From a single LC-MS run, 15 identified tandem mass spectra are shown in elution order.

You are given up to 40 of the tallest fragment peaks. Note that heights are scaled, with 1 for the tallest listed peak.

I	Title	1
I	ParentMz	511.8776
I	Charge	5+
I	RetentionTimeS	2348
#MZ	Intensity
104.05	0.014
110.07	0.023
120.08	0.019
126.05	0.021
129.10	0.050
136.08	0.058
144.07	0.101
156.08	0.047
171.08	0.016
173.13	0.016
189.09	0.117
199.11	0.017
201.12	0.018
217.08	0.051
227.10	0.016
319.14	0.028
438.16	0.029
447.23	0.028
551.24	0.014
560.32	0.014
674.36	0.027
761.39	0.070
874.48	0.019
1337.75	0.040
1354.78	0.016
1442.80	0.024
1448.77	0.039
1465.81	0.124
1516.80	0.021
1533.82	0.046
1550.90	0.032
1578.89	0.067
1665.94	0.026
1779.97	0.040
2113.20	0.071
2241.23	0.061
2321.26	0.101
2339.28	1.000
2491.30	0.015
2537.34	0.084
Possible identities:
#1 DTPELQRIKKTQDQISNIKYH	probable
PTMs: none | Error: +0.5 ppm | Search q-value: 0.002 | Neutral mass: 2554.352 Da
Assignments:
ion	m/z
imm. H	110.07
imm. Y	136.08
y1	156.08
int IS-CO	173.13
a2	189.09
int TP	199.11
int IS	201.12
b2	217.08
int PE	227.10
y2	319.14
y3	447.23
y4	560.32
y5	674.36
y6	761.39
y7	874.48
y17	2113.20
y19-H2O	2321.26
y19	2339.28

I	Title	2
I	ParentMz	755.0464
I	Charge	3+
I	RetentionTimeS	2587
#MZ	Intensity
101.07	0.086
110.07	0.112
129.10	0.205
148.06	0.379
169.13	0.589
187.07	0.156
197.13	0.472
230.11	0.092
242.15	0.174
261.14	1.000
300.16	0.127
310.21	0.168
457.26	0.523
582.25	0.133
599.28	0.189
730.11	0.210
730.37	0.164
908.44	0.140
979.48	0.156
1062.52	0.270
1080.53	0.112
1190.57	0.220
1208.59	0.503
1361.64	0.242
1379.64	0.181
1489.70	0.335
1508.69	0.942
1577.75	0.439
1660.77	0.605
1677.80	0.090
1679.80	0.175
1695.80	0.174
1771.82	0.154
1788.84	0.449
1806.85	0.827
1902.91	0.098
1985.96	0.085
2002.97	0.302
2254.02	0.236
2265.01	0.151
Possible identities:
#1 GEIQGNPPRPETTEATQPVLE	probable
PTMs: none | Error: +2.0 ppm | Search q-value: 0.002 | Neutral mass: 2262.117 Da
Assignments:
ion	m/z
y1	148.06
int PV-CO	169.13
b2	187.07
int PV	197.13
int TQ	230.11
int IQ	242.15
y2	261.14
b3	300.16
int PVL	310.21
y4	457.26
b6-NH3	582.25
b6	599.28
b14-NH3	1489.70
b15	1577.75
b16-H2O	1660.77
b17-H2O	1788.84
b17	1806.85
b19-NH3	1985.96
b19	2002.97

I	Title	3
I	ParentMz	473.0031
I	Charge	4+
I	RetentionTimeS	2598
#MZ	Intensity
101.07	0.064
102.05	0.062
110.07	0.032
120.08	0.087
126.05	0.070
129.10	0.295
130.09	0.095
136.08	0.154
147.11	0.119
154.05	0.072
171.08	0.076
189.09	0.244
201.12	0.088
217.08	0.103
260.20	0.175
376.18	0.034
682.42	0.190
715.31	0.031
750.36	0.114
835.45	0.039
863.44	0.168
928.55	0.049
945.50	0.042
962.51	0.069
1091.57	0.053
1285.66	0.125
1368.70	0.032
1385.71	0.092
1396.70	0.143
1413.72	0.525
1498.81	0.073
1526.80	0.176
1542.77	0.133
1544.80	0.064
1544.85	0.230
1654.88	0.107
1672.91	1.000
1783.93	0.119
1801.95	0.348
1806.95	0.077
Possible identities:
#1 SEQMRESLAQRLAELK	probable
PTMs: none | Error: -0.2 ppm | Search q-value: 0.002 | Neutral mass: 1887.983 Da
Assignments:
ion	m/z
imm. Q	101.07
imm. E	102.05
y1-H2O	129.10
y1-NH3	130.09
y1	147.11
a2	189.09
int SL	201.12
b2	217.08
y2	260.20
y8	928.55
y13	1544.85
y14-H2O	1654.88
y14	1672.91
y15-H2O	1783.93
y15	1801.95

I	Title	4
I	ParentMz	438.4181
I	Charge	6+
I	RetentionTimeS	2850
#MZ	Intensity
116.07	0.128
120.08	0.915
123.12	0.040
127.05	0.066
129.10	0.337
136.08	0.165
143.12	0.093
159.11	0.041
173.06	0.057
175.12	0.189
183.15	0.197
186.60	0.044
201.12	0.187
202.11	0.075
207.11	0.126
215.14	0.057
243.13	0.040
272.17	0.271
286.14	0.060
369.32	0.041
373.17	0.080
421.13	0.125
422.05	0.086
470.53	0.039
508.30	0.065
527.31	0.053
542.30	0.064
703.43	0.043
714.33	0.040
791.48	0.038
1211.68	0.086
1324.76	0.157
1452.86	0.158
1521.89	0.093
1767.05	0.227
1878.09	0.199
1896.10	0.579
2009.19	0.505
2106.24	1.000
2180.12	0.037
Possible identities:
#1 GDLSFPLESVKKLKGLREVQEPR	confident
PTMs: none | Error: -0.0 ppm | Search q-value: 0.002 | Neutral mass: 2624.465 Da
Assignments:
ion	m/z
imm. F	120.08
b2	173.06
y1	175.12
int LS	201.12
int LE-CO	215.14
int LE	243.13
y2	272.17
b3	286.14
b4	373.17
y9(2+)	542.30
y10	1211.68
y11	1324.76
y12	1452.86
y15	1767.05
y16-H2O	1878.09
y16	1896.10
y17	2009.19
y18	2106.24

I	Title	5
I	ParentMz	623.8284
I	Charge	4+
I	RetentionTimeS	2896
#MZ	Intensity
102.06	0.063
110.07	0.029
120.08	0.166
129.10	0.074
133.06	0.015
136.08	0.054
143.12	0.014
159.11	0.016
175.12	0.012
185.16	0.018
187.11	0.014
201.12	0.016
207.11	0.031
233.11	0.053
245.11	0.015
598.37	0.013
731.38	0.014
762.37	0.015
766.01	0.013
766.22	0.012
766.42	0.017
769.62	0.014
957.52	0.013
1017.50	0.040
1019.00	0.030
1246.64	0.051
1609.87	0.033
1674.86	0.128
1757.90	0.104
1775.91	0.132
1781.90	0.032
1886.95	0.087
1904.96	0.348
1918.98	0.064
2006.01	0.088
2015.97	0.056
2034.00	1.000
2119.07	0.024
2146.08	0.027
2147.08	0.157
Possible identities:
#1 DHGDLRIARQPQSTVTEEILVD	probable
PTMs: none | Error: +7.1 ppm | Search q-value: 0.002 | Neutral mass: 2491.284 Da
Assignments:
ion	m/z
imm. E	102.06
imm. H	110.07
int TV	201.12
y2	233.11
b18(2+)	1017.50
precursor(2+)	1246.64
b15	1674.86
b16-H2O	1757.90
b16	1775.91
b17-H2O	1886.95
b17	1904.96
a18	2006.01
b18	2034.00
b19	2147.08

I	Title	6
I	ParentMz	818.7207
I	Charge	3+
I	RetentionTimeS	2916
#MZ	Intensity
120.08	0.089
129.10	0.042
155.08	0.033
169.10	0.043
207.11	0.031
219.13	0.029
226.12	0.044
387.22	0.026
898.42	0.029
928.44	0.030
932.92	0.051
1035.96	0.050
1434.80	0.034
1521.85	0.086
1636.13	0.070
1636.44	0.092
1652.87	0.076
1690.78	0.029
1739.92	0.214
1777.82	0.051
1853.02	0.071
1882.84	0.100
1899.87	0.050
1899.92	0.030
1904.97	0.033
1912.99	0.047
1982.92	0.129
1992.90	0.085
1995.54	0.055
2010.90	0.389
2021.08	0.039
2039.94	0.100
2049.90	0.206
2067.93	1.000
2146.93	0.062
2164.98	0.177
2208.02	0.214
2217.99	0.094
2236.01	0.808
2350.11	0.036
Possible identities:
#1 (+42.01)-MDFSRQSFHRSLSSSSQGPALS	probable
PTMs: acetylation on the N-terminus | Error: +0.4 ppm | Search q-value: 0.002 | Neutral mass: 2453.140 Da
Assignments:
ion	m/z
imm. F	120.08
int GP	155.08
int PA	169.10
y2	219.13
int GPA	226.12
y4	387.22
b16-H2O(2+)	932.92
b14-H2O	1690.78
b16	1882.84
a17	1982.92
b17-H2O	1992.90
b17	2010.90
a18	2039.94
b18-H2O	2049.90
b18	2067.93
b19	2164.98
a20	2208.02
b20-H2O	2217.99
b20	2236.01

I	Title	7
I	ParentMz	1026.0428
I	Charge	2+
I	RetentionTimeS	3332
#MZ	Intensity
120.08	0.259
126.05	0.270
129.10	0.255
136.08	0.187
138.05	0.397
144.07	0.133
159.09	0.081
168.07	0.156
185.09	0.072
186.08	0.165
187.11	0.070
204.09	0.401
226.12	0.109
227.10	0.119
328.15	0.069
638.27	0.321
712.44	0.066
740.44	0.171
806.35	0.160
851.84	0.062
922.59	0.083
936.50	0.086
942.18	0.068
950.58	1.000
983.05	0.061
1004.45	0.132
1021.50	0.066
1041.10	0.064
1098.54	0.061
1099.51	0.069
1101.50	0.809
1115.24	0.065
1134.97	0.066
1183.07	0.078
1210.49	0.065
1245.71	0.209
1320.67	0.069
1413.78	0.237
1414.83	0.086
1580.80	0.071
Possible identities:
#1 TAGIQRIPLPPTPAPETYE	probable
PTMs: none | Error: -1.2 ppm | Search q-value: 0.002 | Neutral mass: 2050.071 Da
Assignments:
ion	m/z
imm. Y	136.08
int PE	227.10
int PET	328.15
y5	638.27
a7	712.44
b7	740.44
y7	806.35
b9	950.58
y9	1004.45
y10	1101.50
b12	1245.71
b14	1413.78
y14	1580.80

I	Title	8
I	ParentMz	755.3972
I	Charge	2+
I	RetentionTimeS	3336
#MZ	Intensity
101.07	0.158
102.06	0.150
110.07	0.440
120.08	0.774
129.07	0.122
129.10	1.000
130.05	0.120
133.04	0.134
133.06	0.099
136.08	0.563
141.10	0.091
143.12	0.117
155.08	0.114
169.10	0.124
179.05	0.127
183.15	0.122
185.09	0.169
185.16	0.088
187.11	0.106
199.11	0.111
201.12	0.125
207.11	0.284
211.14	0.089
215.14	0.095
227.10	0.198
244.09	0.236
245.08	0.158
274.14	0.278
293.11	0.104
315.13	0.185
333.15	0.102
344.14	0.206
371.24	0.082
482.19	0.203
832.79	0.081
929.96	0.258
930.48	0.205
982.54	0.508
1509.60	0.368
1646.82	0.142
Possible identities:
#1 DEVLAPGGRDLLPSA	probable
PTMs: none | Error: -2.4 ppm | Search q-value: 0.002 | Neutral mass: 1508.780 Da
Assignments:
ion	m/z
imm. E	102.06
b2	245.08
y3	274.14
b3	344.14
y10	982.54

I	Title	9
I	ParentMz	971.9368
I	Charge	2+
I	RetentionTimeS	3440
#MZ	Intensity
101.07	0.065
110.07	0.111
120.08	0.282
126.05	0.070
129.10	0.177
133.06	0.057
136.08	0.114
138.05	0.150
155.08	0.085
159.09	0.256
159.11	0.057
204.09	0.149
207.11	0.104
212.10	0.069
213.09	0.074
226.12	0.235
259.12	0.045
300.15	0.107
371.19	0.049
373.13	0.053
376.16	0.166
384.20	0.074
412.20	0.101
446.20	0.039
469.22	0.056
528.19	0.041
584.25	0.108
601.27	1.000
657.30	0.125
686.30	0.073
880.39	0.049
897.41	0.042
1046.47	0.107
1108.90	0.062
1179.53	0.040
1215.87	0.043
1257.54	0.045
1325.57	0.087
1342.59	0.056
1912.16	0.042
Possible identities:
#1 DALAGSGNPNPQGYPGAWGN	probable
PTMs: none | Error: -0.8 ppm | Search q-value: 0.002 | Neutral mass: 1941.859 Da
Assignments:
ion	m/z
imm. Q	101.07
y1	133.06
imm. Y	136.08
int PG	155.08
imm. W	159.09
int NP	212.10
int PQ	226.12
b3	300.15
b4	371.19
y3	376.16
int PGAW	412.20
int PQGY	446.20
int PGAWG	469.22
y6-NH3	584.25
y6	601.27
int PNPQGY	657.30
b8	686.30
b10-NH3	880.39
b10	897.41
y10	1046.47
b13	1179.53
y12	1257.54
b14-NH3	1325.57
b14	1342.59

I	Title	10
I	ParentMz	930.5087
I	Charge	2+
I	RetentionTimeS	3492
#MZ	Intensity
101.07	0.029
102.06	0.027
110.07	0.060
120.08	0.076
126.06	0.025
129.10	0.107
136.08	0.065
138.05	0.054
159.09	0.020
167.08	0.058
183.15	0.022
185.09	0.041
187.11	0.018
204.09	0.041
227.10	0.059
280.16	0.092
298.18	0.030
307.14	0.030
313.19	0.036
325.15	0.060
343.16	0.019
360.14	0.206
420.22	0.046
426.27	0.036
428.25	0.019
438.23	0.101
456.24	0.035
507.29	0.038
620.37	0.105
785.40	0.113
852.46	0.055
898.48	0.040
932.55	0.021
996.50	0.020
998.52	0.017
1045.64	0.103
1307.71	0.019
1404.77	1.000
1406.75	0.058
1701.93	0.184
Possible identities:
#1 SAPSLPPAAAVLPSKLPED	probable
PTMs: none | Error: -0.6 ppm | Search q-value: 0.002 | Neutral mass: 1859.003 Da
Assignments:
ion	m/z
imm. E	102.06
int PS-H2O	167.08
int PS	185.09
int PE	227.10
int PSL-H2O	280.16
int PSL	298.18
int PSK	313.19
b4-H2O	325.15
b4	343.16
y3	360.14
int LPSK	426.27
a5	428.25
b5-H2O	438.23
b5	456.24
int PPAAAV	507.29
y7	785.40
y8	898.48
y13	1307.71
y14	1404.77
y17	1701.93

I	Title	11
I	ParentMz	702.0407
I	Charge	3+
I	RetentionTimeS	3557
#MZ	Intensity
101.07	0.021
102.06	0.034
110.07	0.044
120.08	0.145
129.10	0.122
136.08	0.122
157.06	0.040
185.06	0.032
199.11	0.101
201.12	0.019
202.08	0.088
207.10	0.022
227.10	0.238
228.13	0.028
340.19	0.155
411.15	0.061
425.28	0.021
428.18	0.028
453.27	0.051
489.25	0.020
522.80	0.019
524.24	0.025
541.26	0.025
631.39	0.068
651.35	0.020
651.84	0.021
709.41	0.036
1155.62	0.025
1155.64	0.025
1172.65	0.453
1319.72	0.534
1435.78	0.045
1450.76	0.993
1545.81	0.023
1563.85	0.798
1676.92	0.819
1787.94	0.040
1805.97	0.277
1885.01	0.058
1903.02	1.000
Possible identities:
#1 SNPELLMFPSVYPGLRRQ	probable
PTMs: none | Error: +3.2 ppm | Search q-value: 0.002 | Neutral mass: 2103.100 Da
Assignments:
ion	m/z
imm. Q	101.07
imm. E	102.06
imm. F	120.08
imm. Y	136.08
b2-NH3	185.06
int PE-CO	199.11
b2	202.08
int PE	227.10
int PEL	340.19
b4-NH3	411.15
b4	428.18
int PELL	453.27
int LMFP	489.25
b5-NH3	524.24
b5	541.26
y11-H2O(2+)	651.35
y11-NH3(2+)	651.84
y6-NH3	709.41
y10-NH3	1155.62
y10	1172.65
y11	1319.72
y12	1450.76
y13	1563.85
y14	1676.92
y15-H2O	1787.94
y15	1805.97
y16-H2O	1885.01
y16	1903.02

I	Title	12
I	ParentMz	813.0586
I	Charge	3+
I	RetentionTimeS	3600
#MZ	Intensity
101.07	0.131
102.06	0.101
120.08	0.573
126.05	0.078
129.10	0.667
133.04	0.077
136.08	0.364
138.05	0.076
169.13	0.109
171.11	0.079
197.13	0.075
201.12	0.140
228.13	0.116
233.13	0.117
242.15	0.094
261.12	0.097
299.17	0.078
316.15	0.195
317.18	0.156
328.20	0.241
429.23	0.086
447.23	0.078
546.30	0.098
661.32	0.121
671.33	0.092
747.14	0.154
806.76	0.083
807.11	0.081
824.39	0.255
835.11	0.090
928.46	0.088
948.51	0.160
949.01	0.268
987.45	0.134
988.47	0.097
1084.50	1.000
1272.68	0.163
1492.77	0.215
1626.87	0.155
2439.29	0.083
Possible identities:
#1 SDILQNPLAENGTPYYDVSRNA	probable
PTMs: none | Error: -0.7 ppm | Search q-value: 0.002 | Neutral mass: 2436.154 Da
Assignments:
ion	m/z
imm. Q	101.07
imm. E	102.06
imm. Y	136.08
b3	316.15
b4	429.23
y4	447.23
y5	546.30
y6	661.32
b6	671.33
y7	824.39
y8	987.45
y9	1084.50

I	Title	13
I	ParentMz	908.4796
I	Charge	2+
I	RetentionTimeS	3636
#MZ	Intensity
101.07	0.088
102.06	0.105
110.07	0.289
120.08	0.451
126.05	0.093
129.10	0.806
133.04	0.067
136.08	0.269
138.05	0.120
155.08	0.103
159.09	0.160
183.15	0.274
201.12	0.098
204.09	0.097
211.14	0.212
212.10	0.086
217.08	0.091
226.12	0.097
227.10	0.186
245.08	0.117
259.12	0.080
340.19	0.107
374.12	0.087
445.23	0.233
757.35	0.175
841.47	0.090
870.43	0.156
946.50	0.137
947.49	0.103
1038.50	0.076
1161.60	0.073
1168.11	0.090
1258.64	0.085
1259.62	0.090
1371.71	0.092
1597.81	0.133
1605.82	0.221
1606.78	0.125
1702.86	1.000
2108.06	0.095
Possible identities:
#1 LPPDGNLYPKLYPELS	probable
PTMs: none | Error: -0.4 ppm | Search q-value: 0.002 | Neutral mass: 1814.945 Da
Assignments:
ion	m/z
imm. E	102.06
imm. Y	136.08
a2	183.15
y2-H2O	201.12
b2	211.14
int PEL	340.19
y4	445.23
b8	870.43
b12	1371.71
b14	1597.81
y14	1605.82
y15	1702.86

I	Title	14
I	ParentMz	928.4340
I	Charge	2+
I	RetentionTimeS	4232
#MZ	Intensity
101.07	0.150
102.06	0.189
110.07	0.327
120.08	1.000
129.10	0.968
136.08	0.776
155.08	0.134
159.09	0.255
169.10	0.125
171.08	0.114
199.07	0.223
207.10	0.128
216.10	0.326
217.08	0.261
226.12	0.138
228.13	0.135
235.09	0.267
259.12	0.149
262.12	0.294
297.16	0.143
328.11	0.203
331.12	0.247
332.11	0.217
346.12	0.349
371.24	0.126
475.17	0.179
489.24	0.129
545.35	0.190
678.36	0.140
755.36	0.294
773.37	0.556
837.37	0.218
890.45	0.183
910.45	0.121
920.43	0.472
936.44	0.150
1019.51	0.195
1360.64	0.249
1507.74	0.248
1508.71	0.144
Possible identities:
#1 (+42.01)-SSEEGKLFVGGLNFNTD	probable
PTMs: acetylation on the N-terminus | Error: -5.5 ppm | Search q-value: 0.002 | Neutral mass: 1854.853 Da
Assignments:
ion	m/z
a1	102.06
imm. F	120.08
b2-H2O	199.07
int NT	216.10
b2	217.08
int LN	228.13
y2	235.09
int NF	262.12
b3-H2O	328.11
y3-H2O	331.12
y3-NH3	332.11
b3	346.12
b4	475.17
int LNFN	489.24
b7-H2O	755.36
b7	773.37
y8	837.37
b8	920.43
y9	936.44
b9	1019.51
b14	1507.74

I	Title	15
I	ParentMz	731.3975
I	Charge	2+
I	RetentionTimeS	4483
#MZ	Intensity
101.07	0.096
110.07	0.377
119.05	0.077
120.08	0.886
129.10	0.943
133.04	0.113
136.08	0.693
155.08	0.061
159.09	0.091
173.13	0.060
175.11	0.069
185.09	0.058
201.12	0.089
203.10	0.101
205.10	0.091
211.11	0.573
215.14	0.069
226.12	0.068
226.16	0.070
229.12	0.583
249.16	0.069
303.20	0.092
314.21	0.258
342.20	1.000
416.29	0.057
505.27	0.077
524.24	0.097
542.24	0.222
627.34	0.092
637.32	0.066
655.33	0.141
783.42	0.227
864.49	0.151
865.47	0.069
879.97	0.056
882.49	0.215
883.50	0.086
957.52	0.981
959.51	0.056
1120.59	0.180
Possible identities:
#1 (+42.01)-SVLYPSLEDLKVG	confident
PTMs: acetylation on the N-terminus | Error: +2.9 ppm | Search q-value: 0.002 | Neutral mass: 1460.780 Da
Assignments:
ion	m/z
imm. Y	136.08
y2	175.11
int PS	185.09
a2	201.12
b2-H2O	211.11
b2	229.12
y3	303.20
a3	314.21
b3	342.20
y4	416.29
b4	505.27
int PSLED	542.24
int PSLEDL	655.33
y9	957.52
y10	1120.59

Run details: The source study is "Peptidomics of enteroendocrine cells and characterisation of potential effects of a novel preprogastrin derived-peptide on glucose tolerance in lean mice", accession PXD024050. Biological source: Mus musculus. Protease treatment was omitted before the peptides were measured. The instrument used was Q Exactive.